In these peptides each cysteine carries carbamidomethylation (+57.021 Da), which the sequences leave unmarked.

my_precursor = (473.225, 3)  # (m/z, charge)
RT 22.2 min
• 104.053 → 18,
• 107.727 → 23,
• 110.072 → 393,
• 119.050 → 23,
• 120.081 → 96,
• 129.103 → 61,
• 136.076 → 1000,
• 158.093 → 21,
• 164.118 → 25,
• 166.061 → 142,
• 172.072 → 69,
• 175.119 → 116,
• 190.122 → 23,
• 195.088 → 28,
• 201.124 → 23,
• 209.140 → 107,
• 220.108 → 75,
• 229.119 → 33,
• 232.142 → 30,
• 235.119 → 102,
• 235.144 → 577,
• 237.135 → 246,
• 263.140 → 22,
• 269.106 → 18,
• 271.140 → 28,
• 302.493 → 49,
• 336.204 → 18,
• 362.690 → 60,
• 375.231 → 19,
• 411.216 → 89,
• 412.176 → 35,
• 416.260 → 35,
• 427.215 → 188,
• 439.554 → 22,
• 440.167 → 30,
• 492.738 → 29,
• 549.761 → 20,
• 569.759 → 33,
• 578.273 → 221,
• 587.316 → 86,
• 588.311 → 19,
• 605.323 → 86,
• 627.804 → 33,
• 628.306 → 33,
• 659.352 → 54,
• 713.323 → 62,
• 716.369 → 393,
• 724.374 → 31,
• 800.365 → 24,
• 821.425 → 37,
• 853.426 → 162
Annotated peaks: 175.12 = y1 +R | 232.14 = y2 +G | 416.26 = y4 +AL | 659.35 = y6 +NE | 716.37 = y7 +G | 853.43 = y8 +H | 427.22 = y8++ | 492.74 = y9++ +M | 549.76 = y10++ +N | 578.27 = y11++ +G | 627.80 = y12++ +V | 263.14 = b2 +YV | 158.09 = y1-NH3 | 569.76 = y11-NH3++ | 235.14 = a2 | 172.07 = int(GN) | 195.09 = int(HG) | 269.11 = int(MH) | 271.14 = int(VGN) | 104.05 = imm M | 110.07 = imm H | 136.08 = imm Y | 628.31 = y12++ 13C
Assignment: YVGNMHGNEALGR
Confidence in the match: 99%
Next best: none
Mods: none | Calculated mass: 1416.6568 Da | Explained intensity: 68% | Bond coverage: 10 of 12 | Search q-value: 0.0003 | Species: Homo sapiens | Neutral mass: 1416.653 Da | Order not shown by the fragments: N8-E9, A10-L11

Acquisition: The sample under study is from Homo sapiens. The sample: material: depleted plasma; treatment: adalimumab; clinical group: axial spondyloarthritis, non-responder. For digestion, trypsin was used. The instrument used was Q Exactive HF.